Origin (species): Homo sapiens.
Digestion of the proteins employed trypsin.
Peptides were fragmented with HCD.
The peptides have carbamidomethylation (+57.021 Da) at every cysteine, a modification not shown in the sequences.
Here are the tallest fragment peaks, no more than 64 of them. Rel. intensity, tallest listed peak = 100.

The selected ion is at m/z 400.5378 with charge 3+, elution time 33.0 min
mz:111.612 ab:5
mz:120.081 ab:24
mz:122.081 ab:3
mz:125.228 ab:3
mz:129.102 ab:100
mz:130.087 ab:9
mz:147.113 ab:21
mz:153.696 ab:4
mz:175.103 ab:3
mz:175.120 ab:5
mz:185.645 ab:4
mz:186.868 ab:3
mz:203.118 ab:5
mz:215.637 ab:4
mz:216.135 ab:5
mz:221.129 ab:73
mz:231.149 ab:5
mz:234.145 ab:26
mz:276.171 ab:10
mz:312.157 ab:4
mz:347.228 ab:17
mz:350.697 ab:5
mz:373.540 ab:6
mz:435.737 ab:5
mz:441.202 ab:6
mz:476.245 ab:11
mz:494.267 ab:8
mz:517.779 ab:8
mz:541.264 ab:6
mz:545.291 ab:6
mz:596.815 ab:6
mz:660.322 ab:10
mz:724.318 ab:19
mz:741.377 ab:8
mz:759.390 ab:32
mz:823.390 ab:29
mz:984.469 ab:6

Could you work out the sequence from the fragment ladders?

Precursor m/z 400.5378, charge 3+, neutral mass 1198.592 Da.

y ions, from the C-terminus, starting at water plus a proton (19.018):
y1 147.113: +128.095 = K
y2 234.145: +87.032 = S
y3 347.228: +113.083 = L/I
y4 494.267: +147.039 = M(+15.99)
y6 724.318: +230.051 = a mass that would fit D + D
y7 823.390: +99.072 = V
How far from the last y ion to MH+? 376.21 = a gap that this step does not resolve

From these steps alone: <376.21>V<230.051>M(+15.99)LSK. L is written for L/I.

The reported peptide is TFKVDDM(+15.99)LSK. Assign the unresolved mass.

TFK weighs 376.211, for the gap of 376.21.
DD weighs 230.054, for the gap of 230.051.
The whole peptide comes to 1198.590 Da, against 1198.592 measured.

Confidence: near certain
Ions assigned:
| m/z | ion |
|---|---|
| 147.113 | y1 |
| 234.145 | y2 |
| 347.228 | y3 |
| 494.267 | y4 |
| 724.318 | y6 |
| 823.390 | y7 |
| 476.245 | y8++ |
| 129.102 | y1-H2O |
| 130.087 | y1-NH3 |
| 216.135 | y2-H2O |
| 545.291 | y5-CH4SO |
| 660.322 | y6-CH4SO |
| 759.390 | y7-CH4SO |
| 541.264 | y9-NH3++ |
| 221.129 | a2 |
| 276.171 | int. FK |
| 120.081 | F immonium |